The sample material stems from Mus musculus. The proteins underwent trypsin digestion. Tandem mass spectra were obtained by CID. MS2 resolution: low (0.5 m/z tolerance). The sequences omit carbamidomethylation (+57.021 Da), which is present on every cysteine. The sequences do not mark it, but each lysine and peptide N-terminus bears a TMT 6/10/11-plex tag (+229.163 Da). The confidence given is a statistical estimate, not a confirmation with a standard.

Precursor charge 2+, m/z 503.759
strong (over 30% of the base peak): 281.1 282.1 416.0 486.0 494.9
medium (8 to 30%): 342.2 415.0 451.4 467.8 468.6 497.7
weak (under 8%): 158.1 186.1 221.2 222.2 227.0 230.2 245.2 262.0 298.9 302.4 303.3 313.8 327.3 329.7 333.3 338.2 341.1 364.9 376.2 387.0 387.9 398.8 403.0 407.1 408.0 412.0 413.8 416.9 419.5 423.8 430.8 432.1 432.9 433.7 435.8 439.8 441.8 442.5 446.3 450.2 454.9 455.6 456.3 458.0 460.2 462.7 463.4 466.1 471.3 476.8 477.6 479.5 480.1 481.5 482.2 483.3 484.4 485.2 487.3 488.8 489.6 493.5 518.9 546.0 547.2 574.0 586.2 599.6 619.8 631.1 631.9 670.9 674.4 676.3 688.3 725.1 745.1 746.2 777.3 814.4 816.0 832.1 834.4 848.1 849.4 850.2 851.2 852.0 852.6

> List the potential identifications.
TENGGGSR
Chance of being right: 99%

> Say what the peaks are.
- 303.3: a1
- 376.2: y4
- 415.0: y5-H2O
- 460.2: b2
- 494.9: prec-H2O^2
- 547.2: y6

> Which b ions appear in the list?
b2.

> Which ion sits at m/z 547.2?
The m/z 547.2 peak is y6, meaning the last 6 residues (NGGGSR), charge 1+.

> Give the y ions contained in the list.
y4 and y6.